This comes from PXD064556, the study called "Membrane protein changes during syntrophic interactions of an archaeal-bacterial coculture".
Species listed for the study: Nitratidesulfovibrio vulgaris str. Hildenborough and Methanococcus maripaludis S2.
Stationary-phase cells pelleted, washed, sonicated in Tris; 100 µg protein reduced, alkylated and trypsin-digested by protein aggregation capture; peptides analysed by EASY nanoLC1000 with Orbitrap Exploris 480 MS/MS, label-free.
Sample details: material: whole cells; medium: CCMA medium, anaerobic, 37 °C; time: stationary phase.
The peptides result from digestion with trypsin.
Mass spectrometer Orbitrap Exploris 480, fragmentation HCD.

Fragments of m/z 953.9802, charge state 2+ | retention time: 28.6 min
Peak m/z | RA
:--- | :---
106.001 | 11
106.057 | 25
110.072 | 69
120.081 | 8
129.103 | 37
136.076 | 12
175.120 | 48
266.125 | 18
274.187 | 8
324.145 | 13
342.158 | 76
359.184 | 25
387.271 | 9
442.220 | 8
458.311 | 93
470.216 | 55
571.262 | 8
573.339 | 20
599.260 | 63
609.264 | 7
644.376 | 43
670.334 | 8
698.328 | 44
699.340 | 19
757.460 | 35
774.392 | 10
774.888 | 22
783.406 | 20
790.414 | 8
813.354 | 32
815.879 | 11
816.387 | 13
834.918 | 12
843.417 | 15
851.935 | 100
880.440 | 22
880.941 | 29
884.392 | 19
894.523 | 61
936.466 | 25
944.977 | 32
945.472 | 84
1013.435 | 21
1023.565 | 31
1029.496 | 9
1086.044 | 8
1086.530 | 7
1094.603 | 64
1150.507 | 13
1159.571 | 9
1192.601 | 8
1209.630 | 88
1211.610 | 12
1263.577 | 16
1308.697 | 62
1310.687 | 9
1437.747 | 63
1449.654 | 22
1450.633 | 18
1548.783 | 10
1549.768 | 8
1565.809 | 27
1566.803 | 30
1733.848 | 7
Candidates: {"FGHQEVDAEHLADALVR": "99%"}
Chemical formula: C83H127N25O27
Error: +6.6 ppm
Matched intensity: 84%
Bond coverage: 16 of 16
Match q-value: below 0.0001
Precursor neutral mass: 1905.946 Da
Residues whose order the peaks leave open: none
Peaks accounted for: 851.935 = y15^2; 458.311 = y4; 1209.630 = y11; 945.472 = precursor-17^2; 342.158 = b3; 110.072 = Imm-H; 1094.603 = y10; 599.260 = b5; 1437.747 = y13; 1308.697 = y12; 894.523 = y8; 470.216 = b4; 175.120 = y1; 698.328 = b6; 644.376 = y6; 757.460 = y7; 944.977 = precursor-18^2; 813.354 = b7; 1023.565 = y9; 1566.803 = y14 13C; 880.941 = y16^2 13C; 1565.809 = y14; 880.440 = y16^2; 774.888 = y14-17^2; 1449.654 = b13; 1013.435 = b9; 783.406 = y14^2; 573.339 = y5; 884.392 = b8; 266.125 = internal-HQ; 1263.577 = b11; 843.417 = y15-17^2; 1150.507 = b10; 324.145 = b3-18; 774.392 = y14-18^2; 1548.783 = y14-17; 387.271 = y3; 670.334 = a6; 571.262 = a5; 1192.601 = y11-17; 442.220 = a4; 274.187 = y2; 120.081 = Imm-F